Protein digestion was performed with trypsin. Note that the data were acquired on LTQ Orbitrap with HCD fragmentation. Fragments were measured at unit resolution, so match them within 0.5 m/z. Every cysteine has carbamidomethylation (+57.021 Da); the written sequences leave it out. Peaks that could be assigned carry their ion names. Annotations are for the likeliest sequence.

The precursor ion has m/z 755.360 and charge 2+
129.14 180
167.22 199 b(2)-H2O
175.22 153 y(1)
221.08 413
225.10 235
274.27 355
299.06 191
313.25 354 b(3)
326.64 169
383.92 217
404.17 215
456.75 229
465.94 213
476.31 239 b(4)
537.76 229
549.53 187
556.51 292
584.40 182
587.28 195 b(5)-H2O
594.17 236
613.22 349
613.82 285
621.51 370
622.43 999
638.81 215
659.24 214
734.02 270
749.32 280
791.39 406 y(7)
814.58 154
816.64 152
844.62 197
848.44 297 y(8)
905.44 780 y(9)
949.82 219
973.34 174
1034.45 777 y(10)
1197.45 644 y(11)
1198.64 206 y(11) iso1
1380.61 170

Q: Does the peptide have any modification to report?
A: No modification to report.

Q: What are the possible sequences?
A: IAQYEGGAVCSQAR
Confidence: 0.99

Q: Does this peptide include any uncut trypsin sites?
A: Zero.

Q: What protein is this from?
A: Ryanodine receptor 1 (ryr1b, A0A8M6YTI2), residues 253 to 266.